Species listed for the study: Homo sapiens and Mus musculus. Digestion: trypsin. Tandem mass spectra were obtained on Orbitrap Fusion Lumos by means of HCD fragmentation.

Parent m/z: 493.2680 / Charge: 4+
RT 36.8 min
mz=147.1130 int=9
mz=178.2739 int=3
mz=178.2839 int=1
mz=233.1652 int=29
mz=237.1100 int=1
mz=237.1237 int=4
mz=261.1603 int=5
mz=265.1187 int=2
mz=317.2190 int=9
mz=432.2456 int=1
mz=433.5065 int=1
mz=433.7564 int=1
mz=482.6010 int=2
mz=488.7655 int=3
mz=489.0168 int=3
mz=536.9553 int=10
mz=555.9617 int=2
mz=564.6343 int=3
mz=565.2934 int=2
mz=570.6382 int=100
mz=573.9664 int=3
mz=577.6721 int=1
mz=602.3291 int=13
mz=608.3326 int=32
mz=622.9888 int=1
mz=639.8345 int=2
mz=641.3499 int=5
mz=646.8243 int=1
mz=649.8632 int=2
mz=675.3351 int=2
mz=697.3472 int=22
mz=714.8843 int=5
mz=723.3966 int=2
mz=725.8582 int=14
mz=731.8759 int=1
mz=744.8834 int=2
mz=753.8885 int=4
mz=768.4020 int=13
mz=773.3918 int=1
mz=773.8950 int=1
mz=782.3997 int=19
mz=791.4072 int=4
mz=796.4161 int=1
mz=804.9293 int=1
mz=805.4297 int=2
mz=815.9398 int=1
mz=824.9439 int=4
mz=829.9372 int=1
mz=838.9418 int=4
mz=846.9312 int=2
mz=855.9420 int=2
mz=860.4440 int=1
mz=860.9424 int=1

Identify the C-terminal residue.
K, lysine.

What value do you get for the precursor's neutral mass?
Using (m/z − 1.00728) × 4, the mass is 1969.043 Da.

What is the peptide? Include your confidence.
FLTYFPGRRISAEDGLK
Match probability: 0.99
Could also be: n/a

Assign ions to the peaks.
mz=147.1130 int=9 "y1"
mz=178.2739 int=3 "?"
mz=178.2839 int=1 "?"
mz=233.1652 int=29 "a2"
mz=237.1100 int=1 "?"
mz=237.1237 int=4 "internal TY-CO"
mz=261.1603 int=5 "b2"
mz=265.1187 int=2 "internal TY"
mz=317.2190 int=9 "y3"
mz=432.2456 int=1 "y4"
mz=433.5065 int=1 "?"
mz=433.7564 int=1 "?"
mz=482.6010 int=2 "y13+++"
mz=488.7655 int=3 "parent-H2O++++"
mz=489.0168 int=3 "parent-NH3++++"
mz=536.9553 int=10 "y14+++"
mz=555.9617 int=2 "?"
mz=564.6343 int=3 "?"
mz=565.2934 int=2 "?"
mz=570.6382 int=100 "y15+++"
mz=573.9664 int=3 "?"
mz=577.6721 int=1 "?"
mz=602.3291 int=13 "?"
mz=608.3326 int=32 "y16+++"
mz=622.9888 int=1 "?"
mz=639.8345 int=2 "?"
mz=641.3499 int=5 "y12-NH3++"
mz=646.8243 int=1 "?"
mz=649.8632 int=2 "y12++"
mz=675.3351 int=2 "?"
mz=697.3472 int=22 "?"
mz=714.8843 int=5 "y13-NH3++"
mz=723.3966 int=2 "y13++"
mz=725.8582 int=14 "?"
mz=731.8759 int=1 "?"
mz=744.8834 int=2 "?"
mz=753.8885 int=4 "?"
mz=768.4020 int=13 "?"
mz=773.3918 int=1 "?"
mz=773.8950 int=1 "?"
mz=782.3997 int=19 "?"
mz=791.4072 int=4 "?"
mz=796.4161 int=1 "y14-NH3++"
mz=804.9293 int=1 "y14++"
mz=805.4297 int=2 "y14++ iso1"
mz=815.9398 int=1 "?"
mz=824.9439 int=4 "?"
mz=829.9372 int=1 "?"
mz=838.9418 int=4 "?"
mz=846.9312 int=2 "b15-H2O++"
mz=855.9420 int=2 "b15++"
mz=860.4440 int=1 "?"
mz=860.9424 int=1 "?"

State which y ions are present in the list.
y1, y3, y4, y12, y13, y14, y15 and y16.

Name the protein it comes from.
Cyclin-dependent kinase 11A (CDK11A, Q9UQ88, Homo sapiens), residues 691 to 707; the same sequence is also encoded elsewhere (other genes: 1).

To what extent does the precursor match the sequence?
The mass error is +0.4 ppm, as the calculated m/z is 493.2678.

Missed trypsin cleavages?
Yes: after R8 and R9 (2 in all).